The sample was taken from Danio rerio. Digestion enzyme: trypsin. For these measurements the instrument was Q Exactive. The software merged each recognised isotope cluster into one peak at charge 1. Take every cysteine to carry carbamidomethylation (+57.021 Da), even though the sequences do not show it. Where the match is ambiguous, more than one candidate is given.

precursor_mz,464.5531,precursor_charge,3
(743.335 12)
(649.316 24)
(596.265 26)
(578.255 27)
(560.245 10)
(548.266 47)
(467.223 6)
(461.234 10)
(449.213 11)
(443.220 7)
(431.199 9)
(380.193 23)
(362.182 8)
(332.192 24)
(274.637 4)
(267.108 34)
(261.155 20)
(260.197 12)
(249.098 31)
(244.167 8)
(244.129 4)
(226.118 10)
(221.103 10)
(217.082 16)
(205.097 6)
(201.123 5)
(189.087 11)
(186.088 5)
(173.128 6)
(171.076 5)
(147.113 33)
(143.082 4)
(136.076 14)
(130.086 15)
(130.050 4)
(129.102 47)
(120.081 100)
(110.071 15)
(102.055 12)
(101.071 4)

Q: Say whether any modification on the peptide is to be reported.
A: Nope.

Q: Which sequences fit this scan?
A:
1. EHISEFTSEANK: 0.99

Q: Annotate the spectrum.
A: 102.055 (a1) | 110.071 (imm H) | 120.081 (imm F) | 129.102 (y1-H2O) | 130.086 (y1-NH3) | 147.113 (y1) | 171.076 (int TS-H2O) | 173.128 (int IS-CO) | 186.088 (int AN) | 189.087 (int TS) | 201.123 (int IS) | 217.082 (int SE) | 244.129 (y2-NH3) | 249.098 (b2-H2O) | 261.155 (y2) | 267.108 (b2) | 274.637 (y5++) | 332.192 (y3) | 362.182 (b3-H2O) | 380.193 (b3) | 443.220 (y4-H2O) | 449.213 (b4-H2O) | 461.234 (y4) | 467.223 (b4) | 548.266 (y5) | 578.255 (b5-H2O) | 596.265 (b5) | 649.316 (y6) | 743.335 (b6)